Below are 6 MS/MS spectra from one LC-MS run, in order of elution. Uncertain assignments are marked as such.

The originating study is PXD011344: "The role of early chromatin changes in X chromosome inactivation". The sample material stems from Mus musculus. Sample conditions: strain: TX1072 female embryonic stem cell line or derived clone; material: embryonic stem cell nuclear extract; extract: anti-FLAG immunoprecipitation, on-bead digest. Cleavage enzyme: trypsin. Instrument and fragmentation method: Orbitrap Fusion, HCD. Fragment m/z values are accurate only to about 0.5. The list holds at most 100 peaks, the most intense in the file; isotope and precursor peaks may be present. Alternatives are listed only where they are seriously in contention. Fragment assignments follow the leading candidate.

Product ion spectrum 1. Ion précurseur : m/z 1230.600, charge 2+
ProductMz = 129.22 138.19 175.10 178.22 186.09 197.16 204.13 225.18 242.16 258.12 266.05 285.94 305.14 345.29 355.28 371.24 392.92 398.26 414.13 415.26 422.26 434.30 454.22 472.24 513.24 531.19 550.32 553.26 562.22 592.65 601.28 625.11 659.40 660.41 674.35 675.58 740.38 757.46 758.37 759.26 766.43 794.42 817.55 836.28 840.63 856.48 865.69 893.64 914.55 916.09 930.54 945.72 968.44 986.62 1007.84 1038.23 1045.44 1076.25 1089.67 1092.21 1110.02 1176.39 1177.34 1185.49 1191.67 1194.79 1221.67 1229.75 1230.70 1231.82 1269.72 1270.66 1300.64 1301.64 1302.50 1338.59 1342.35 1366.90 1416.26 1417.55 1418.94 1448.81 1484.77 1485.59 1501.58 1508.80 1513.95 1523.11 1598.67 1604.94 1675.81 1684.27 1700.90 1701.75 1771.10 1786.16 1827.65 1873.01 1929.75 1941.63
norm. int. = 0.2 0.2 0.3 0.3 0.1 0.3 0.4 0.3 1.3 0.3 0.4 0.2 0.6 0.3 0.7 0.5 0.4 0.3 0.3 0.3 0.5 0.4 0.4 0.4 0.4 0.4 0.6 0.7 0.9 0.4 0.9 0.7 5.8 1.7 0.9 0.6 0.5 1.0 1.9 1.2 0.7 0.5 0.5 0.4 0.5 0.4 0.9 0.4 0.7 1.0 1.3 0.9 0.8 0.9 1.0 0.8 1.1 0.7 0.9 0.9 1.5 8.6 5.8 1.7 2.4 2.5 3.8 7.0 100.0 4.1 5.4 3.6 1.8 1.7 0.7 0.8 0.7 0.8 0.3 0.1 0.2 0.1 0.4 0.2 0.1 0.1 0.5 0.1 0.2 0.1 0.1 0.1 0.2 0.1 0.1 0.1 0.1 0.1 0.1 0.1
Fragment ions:
204.13	y2 +GK
305.14	y3 +T
434.30	y4 +E
562.22	y5 +K
659.40	y6 +P
930.54	y9 +GDV
1269.72	y12 +PQN
1484.77	y14 +SQ
893.64	y17(2+) +TSL
1110.02	y21(2+)
242.16	b2 +LQ
371.24	b3 +E
472.24	b4 +T
674.35	b6 +SD
1701.75	b16
129.22	y1-18
740.38	y7-18
856.48	y8-17
225.18	b2-17
454.22	b4-18
757.46	b7-18
1045.44	b10-17
531.19	a5
660.41	y6 M+1
1485.59	y14 M+1
Rank 1: LQETSDTSLSQPQNGDVPKETGK as its M+1 isotope, probability 80%; alternatively LQETSDTSLSQPQN(deam)GDVPKETGK, probability 10%; alternatively LQETSDTSLSQ(deam)PQNGDVPKETGK, probability 10%
The 1 Da shift has two readings: isotope or deamidation.

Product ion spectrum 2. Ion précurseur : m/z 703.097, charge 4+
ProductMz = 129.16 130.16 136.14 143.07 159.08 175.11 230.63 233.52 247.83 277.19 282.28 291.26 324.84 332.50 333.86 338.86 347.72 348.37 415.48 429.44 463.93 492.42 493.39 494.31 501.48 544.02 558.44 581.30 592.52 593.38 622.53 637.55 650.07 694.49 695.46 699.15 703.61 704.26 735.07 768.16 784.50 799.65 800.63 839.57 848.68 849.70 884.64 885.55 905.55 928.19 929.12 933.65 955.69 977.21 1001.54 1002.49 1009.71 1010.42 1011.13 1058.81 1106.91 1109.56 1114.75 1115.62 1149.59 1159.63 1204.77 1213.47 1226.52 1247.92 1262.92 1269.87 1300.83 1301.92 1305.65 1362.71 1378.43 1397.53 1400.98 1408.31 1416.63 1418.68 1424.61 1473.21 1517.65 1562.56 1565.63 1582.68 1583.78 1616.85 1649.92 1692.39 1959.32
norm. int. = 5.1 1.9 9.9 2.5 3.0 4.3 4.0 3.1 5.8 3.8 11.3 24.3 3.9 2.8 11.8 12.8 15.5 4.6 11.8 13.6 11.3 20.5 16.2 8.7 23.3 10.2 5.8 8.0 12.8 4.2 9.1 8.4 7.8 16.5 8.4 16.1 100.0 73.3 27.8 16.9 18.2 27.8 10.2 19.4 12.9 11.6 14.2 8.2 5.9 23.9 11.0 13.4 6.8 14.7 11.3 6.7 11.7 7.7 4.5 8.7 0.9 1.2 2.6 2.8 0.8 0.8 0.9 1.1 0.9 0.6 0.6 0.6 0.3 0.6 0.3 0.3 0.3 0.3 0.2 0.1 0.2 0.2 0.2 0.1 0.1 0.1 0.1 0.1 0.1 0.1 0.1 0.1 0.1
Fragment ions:
175.11	y1 +R
848.68	y15(2+)
933.65	y17(2+) +GI
977.21	y18(2+) +S
1058.81	y19(2+) +Y
247.83	b4(2+)
581.30	b5 +S
291.26	b5(2+)
694.49	b6 +L
347.72	b6(2+)
429.44	b7(2+) +Y
1001.54	b9 +SG
501.48	b9(2+)
622.53	b11(2+) +IE
592.52	y11-98(2+)
650.07	y12-98(2+)
735.07	y14-98(2+)
799.65	y15-98(2+)
884.64	y17-98(2+)
928.19	y18-98(2+)
1009.71	y19-98(2+)
1106.91	y20-17(2+)
1109.56	y21-98(2+)
1149.59	y21-18(2+)
1226.52	b11-17
129.16	a1
839.57	y15-18(2+) or b7-18
136.14	imm(Y)
695.46	b6 M+1
1002.49	b9 M+1
Rank 1: RISHSLYSGIEGLDES(ph)PTRNAALSR, probability 95%

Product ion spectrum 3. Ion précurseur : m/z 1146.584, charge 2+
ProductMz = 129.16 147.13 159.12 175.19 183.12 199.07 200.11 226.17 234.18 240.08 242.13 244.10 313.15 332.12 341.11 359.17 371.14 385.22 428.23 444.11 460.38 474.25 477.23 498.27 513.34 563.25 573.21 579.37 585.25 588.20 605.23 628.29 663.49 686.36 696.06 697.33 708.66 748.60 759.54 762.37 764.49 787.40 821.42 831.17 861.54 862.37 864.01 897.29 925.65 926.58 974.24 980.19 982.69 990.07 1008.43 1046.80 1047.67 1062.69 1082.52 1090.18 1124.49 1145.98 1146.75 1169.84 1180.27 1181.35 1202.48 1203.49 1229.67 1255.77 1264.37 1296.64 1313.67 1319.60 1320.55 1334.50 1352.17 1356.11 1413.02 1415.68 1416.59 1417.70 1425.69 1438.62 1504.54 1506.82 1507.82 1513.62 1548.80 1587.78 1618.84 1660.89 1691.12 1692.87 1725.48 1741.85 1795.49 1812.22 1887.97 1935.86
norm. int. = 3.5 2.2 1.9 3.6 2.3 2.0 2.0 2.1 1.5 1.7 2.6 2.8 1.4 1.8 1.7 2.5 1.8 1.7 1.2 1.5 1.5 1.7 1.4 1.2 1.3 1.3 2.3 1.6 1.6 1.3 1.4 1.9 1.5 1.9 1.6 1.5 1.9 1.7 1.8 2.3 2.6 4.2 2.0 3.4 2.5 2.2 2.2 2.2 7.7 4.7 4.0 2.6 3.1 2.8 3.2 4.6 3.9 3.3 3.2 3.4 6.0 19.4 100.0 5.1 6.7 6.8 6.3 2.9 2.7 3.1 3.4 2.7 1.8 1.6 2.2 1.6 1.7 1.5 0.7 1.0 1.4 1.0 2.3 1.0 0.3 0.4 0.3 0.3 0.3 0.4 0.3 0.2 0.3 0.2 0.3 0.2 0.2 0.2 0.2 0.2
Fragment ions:
147.13	y1 +K
332.12	y3 +AN
460.38	y4 +K
686.36	y6 +PE
787.40	y7 +T
1320.55	y11
1506.82	y12 +W
242.13	b2 +LQ
371.14	b3 +E
585.25	b5 +VD
1504.54	b12
129.16	y1-18
1587.78	b13-18
159.12	imm(W)
1507.82	y12 M+1
Rank 1: LQEVDSLWKEFETPEKANK as its M+1 isotope, probability 80%; alternatively another sequence or form, probability 20%

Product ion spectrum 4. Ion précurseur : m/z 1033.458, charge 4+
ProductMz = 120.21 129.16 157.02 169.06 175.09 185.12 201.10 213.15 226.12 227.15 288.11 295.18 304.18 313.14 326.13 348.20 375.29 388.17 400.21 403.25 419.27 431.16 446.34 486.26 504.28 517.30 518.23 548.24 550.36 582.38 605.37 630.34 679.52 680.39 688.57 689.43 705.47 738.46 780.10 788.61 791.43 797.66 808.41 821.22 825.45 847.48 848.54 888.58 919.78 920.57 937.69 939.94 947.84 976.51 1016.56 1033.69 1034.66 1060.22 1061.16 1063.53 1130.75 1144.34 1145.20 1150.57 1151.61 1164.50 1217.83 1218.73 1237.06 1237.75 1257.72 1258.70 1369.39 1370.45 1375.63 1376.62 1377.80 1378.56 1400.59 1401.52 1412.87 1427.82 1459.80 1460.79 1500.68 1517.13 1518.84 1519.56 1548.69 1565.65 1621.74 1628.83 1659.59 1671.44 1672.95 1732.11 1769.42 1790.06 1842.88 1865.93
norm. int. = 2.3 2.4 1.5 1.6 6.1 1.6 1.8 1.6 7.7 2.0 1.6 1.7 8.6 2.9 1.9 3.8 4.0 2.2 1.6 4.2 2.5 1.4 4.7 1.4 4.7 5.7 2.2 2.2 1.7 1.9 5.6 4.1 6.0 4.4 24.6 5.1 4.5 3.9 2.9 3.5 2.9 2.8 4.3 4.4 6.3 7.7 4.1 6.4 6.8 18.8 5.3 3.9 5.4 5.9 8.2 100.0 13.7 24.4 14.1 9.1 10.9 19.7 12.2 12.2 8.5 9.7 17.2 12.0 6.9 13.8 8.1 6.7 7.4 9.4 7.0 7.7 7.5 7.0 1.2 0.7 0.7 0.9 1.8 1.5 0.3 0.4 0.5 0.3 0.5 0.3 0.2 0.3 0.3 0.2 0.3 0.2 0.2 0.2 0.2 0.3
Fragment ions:
175.09	y1 +R
304.18	y2 +E
403.25	y3 +V
504.28	y4 +T
605.37	y5 +T
847.48	y7 +NQ
976.51	y8 +E
1063.53	y9 +S
1150.57	y10 +S
1375.63	y12 +PQ
688.57	y12(2+)
129.16	b2 +GA
1164.50	b11
1459.80	b14 +PPT
1060.22	b19(2+)
1144.34	b21(2+) +PA
1217.83	b22(2+) +F
486.26	y4-18
326.13	b4-18
120.21	imm(F)
848.54	y7 M+1
1151.61	y10 M+1
1460.79	b14 M+1
Rank 1: GASQFMGHGYQPPTYHDMLPAFMCSPQSSENQTTVER as its M+1 isotope, probability 98%
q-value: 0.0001

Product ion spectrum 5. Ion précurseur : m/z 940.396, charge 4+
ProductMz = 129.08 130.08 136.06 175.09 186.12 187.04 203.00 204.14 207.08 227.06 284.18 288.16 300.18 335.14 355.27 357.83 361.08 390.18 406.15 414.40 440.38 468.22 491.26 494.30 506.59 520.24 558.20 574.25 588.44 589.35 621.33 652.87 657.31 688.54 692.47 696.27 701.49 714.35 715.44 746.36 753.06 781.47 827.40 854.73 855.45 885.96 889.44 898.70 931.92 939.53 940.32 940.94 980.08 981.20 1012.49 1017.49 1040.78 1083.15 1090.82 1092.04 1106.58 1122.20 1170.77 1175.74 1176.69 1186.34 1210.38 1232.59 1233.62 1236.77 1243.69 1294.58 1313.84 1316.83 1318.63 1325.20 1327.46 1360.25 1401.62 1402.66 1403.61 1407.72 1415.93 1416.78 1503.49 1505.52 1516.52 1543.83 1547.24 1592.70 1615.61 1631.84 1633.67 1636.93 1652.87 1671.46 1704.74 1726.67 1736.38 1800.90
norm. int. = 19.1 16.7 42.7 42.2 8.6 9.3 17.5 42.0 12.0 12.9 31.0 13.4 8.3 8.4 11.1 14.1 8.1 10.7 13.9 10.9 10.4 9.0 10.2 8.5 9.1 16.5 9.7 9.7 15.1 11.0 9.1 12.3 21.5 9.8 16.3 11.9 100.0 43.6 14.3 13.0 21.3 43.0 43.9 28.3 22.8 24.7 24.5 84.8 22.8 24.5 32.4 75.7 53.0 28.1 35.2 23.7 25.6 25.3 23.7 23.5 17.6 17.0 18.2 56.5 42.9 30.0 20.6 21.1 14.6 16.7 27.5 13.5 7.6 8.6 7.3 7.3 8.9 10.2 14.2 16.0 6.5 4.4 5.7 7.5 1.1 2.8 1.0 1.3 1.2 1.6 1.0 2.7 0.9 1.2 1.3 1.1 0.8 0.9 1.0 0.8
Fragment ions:
204.14	y2 +GK
520.24	y5 +NSD
657.31	y6 +H
714.35	y7 +G
357.83	y7(2+)
827.40	y8 +L
414.40	y8(2+)
1012.49	y10 +GQ
1175.74	y11 +Y
588.44	y11(2+)
652.87	y12(2+) +E
1401.62	y13 +P
701.49	y13(2+)
753.06	y14(2+) +C
781.47	y15(2+) +G
898.70	y17(2+) +SF
980.08	y18(2+) +Y
1122.20	y21(2+) +GNL
203.00	b2 +MA
390.18	b8(2+)
1516.52	b14
1402.66	b26(2+)
129.08	y1-18
186.12	y2-18
696.27	y7-18
889.44	y17-18(2+)
288.16	b3-18
175.09	a2
335.14	a4
406.15	y4 or a5
1186.34	y22(2+) or y33(3+)
136.06	imm(Y)
715.44	y7 M+1
1176.69	y11 M+1
Rank 1: MACGAE(-h2o)FSM(ox)LMDCKGNLYSFGCPEYGQLGHNSDGK, probability 25%; alternatively MACGAEFS(-h2o)M(ox)LMDCKGNLYSFGCPEYGQLGHNSDGK, probability 25%; alternatively MACGAE(-h2o)FSMLM(ox)DCKGNLYSFGCPEYGQLGHNSDGK, probability 20%; alternatively MACGAEFSM(ox)LMD(-h2o)CKGNLYSFGCPEYGQLGHNSDGK, probability 10%; alternatively another sequence or form, probability 20%
Too few site-determining ions to place the modification firmly.

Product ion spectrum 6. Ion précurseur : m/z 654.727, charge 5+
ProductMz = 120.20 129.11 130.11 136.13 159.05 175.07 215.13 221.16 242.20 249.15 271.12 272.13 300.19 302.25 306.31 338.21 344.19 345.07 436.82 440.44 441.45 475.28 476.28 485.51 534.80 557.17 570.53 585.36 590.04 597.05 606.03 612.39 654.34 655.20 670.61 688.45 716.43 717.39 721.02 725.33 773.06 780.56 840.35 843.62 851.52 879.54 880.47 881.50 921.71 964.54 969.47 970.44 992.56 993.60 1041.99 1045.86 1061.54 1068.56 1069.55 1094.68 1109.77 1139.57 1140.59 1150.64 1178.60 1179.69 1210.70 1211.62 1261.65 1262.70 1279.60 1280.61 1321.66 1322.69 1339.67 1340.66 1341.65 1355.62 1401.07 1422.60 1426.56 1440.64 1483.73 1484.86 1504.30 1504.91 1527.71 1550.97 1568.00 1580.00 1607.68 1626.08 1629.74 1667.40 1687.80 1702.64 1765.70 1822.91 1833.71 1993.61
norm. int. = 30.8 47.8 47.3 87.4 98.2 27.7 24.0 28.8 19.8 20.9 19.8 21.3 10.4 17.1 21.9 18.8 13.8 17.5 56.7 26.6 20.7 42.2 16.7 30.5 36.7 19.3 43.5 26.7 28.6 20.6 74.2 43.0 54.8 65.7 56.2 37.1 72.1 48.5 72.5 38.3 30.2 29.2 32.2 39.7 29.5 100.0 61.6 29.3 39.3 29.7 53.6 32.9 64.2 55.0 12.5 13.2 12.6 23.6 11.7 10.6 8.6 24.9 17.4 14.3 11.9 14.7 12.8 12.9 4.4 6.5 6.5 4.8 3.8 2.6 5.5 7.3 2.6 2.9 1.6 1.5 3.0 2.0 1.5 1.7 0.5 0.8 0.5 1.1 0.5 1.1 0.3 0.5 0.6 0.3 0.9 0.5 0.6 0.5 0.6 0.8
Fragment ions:
175.07	y1 +R
338.21	y2 +Y
475.28	y3 +H
612.39	y4 +H
725.33	y5 +L
840.35	y6 +D
969.47	y7 +E
485.51	y7(2+)
1068.56	y8 +V
534.80	y8(2+)
1139.57	y9 +A
570.53	y9(2+)
1210.70	y10 +A
606.03	y10(2+)
1339.67	y11 +E
670.61	y11(2+)
721.02	y12(2+) +T
843.62	y14(2+) +NM
921.71	y16(2+) +GV
1045.86	y18(2+) +TF
302.25	b5(2+)
716.43	b6 +L
879.54	b7 +Y
440.44	b7(2+)
992.56	b8 +I
1178.60	b9 +W
590.04	b9(2+)
1279.60	b10 +T
1321.66	y11-18
585.36	b5-18
1261.65	b10-18
1262.70	b10-17
129.11	a1
688.45	a6
964.54	a8
851.52	a7 or y21(3+)
120.20	imm(F)
136.13	imm(Y)
159.05	imm(W)
476.28	y3 M+1
880.47	b7 M+1
970.44	y7 M+1
1069.55	y8 M+1
1140.59	y9 M+1
1280.61	b10 M+1
Rank 1: RPVYSLYIWTFGVNMTEAAVEDLHHYR as its M+2 isotope, probability 60%; alternatively RPVYSLYIWTFGVN(deam)MTEAAVEDLHHYR as its M+1 isotope, probability 35%
The 1 Da shift has two readings: isotope or deamidation.